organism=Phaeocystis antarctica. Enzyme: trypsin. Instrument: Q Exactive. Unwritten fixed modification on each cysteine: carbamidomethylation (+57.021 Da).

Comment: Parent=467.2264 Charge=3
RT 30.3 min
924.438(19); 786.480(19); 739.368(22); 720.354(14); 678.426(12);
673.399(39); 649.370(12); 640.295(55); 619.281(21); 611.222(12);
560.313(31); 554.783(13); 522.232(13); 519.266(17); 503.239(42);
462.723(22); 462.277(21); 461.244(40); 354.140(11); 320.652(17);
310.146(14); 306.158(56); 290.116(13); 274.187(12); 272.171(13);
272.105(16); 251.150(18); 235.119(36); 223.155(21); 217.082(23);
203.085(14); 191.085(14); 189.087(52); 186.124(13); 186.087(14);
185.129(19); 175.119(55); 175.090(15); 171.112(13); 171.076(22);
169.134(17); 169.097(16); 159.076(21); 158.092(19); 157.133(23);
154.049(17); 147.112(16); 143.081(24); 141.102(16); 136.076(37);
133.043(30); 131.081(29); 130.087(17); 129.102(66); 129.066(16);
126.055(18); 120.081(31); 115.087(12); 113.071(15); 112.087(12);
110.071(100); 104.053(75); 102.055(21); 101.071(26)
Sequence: ISHELSNPTDMR, 0.90
Elemental formula: C57H94N18O21S
Calculated monoisotopic mass: 1398.6562 Da
Bonds covered: 4 of 11
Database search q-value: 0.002
Neutral mass: 1398.657 Da
Ions assigned: 102.06: imm(E) | 104.05: imm(M) | 110.07: imm(H) | 112.09: imm(R-NH3) | 158.09: y1-NH3 | 175.12: y1 | 306.16: y2 | 310.15: y5^2 | 354.14: int SHE | 522.23: y4 | 619.28: y5
Probable second peptide in the scan: SECPHIIVGTAGR/3 at m/z 466.24, with 217.08: b2 | 461.24: y5 | 560.31: y6 | 611.22: b5 | 673.40: y7 | 786.48: y8